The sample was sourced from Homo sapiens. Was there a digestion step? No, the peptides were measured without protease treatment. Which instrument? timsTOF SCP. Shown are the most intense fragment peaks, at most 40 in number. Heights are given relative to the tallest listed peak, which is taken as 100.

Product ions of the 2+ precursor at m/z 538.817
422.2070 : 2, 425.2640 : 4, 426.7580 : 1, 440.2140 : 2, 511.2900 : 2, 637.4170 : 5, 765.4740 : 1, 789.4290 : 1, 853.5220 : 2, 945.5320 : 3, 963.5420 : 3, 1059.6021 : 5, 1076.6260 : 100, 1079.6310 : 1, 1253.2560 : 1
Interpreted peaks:
y3+ 425.2640
y5+ 637.4170
y6+ 765.4740
y7++ 426.7580
b4+ 440.2140
b7+ 789.4290
b8+ 945.5320
b4-H2O+ 422.2070
p+ 1076.6260
Possible identities:
1. [-17.0265]-QLSQVLHRL: 0.90
Mods: cyclisation to pyroglutamate on the N-terminus
Elemental formula: C48H81N15O13
Monoisotopic mass: 1075.6138 Da
Bond coverage: 6 of 8
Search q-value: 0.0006
Protein: Anaphase-promoting complex subunit 2 (ANAPC2, Q9UJX6)
Organism: Homo sapiens
Neutral mass: 1075.619 Da